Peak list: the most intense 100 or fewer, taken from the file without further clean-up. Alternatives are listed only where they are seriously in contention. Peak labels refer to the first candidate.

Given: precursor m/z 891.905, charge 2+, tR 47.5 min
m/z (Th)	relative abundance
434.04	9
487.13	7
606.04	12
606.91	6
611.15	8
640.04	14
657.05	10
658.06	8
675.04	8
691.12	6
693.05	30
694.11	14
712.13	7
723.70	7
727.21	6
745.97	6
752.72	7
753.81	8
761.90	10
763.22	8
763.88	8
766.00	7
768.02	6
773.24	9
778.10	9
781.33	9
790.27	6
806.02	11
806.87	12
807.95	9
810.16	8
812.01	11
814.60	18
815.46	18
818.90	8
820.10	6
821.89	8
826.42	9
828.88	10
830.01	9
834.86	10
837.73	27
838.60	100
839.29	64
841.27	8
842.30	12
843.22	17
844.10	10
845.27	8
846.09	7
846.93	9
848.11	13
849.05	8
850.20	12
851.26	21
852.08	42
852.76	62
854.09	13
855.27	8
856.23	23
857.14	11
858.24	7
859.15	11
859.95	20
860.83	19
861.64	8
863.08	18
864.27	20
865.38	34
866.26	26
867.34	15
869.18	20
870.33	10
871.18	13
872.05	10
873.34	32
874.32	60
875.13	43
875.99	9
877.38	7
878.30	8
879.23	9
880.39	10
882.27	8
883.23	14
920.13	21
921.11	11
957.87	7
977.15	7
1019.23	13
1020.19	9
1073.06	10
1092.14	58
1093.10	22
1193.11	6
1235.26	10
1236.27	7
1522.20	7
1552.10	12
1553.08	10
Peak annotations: 434.04: y4; 606.04: y6 +GD; 693.05: y7 +S; 806.02: y8 +L; 920.13: y9 +N; 1019.23: y10 +V; 1235.26: y12 +SE; 761.90: y15²⁺ +GDD; 863.08: b8; 977.15: b9 +N; 675.04: y7-H2O; 752.72: y15-H2O²⁺; 745.97: b7-H2O; 694.11: y7 13C; 921.11: y9 13C; 1020.19: y10 13C; 1236.27: y12 13C
Candidates, best first:
1. FLGDDSEVNLSGDGTEK (strong)
PTMs: none
Molecular formula: C74H115N19O32
Matched intensity: 13%
Bond coverage: 8 of 16
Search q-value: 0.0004
Neutral mass: 1781.795 Da
Residues whose order the peaks leave open: F1-L2, G3-D5, S6-E7, G12-D13, G14-K17

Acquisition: Proteins were proteolysed with trypsin. Ion dissociation was performed by CID. Low-resolution MS/MS; allow 0.5 m/z on fragment masses.